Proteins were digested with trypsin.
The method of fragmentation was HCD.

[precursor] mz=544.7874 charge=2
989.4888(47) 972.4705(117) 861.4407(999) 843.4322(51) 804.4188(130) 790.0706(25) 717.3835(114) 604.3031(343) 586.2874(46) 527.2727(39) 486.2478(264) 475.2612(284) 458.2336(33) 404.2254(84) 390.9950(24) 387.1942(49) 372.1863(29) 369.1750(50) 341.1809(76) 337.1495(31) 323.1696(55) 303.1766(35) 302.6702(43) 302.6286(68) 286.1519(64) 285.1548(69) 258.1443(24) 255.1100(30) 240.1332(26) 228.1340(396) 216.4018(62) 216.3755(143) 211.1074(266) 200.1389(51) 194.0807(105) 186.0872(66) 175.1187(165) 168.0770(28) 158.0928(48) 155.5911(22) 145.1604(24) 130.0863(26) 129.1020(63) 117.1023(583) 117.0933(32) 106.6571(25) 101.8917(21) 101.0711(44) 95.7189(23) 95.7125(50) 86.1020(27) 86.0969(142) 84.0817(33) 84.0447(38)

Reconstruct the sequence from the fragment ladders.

The precursor appears at m/z 544.7874 with charge 2+; its neutral mass is 1087.560 Da.

The y-ion series, read from the C-terminus, with a start of 19.018 (water plus a proton):
y1 175.1187: +156.1009 = R
y2 303.1766: +128.0579 = Q
y3 404.2254: +101.0488 = T
y4 475.2612: +71.0358 = A
y5 604.3031: +129.0419 = E
y6 717.3835: +113.0804 = L/I
y7 804.4188: +87.0353 = S
y8 861.4407: +57.0219 = G
y9 989.4888: +128.0481 = Q
The gap from the last y ion to the whole peptide (MH+) is 99.08, which corresponds to V

The b ions, taken from the N-terminus, build up from a proton (1.007):
b2 228.1340: +227.1267 = maybe A + R, or L/I + N, or Q + V; order not shown
b3 285.1548: +57.0208 = G
b4 372.1863: +87.0315 = S

Calculated mass 1087.562 Da; matched peptide VQGSIEATQR. Note that the steps do not separate L from I.

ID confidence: confident, 99%
Fragment ions: Imm-E-H2O = 84.0447 | Imm-L/I = 86.0969 | Imm-Q = 101.0711 | y1-NH3 = 158.0928 | y1 = 175.1187 | internal QG = 186.0872 | a2 = 200.1389 | b2-NH3 = 211.1074 | b2 = 228.1340 | internal GSI-H2O = 240.1332 | internal GSI = 258.1443 | b3 = 285.1548 | y2-NH3 = 286.1519 | y2 = 303.1766 | b4 = 372.1863 | y3-NH3 = 387.1942 | y3 = 404.2254 | y4-NH3 = 458.2336 | y4 = 475.2612 | y9-H2O 2+ = 486.2478 | y5-H2O = 586.2874 | y5 = 604.3031 | y6 = 717.3835 | y7 = 804.4188 | y8-H2O = 843.4322 | y8 = 861.4407 | y9-NH3 = 972.4705 | y9 = 989.4888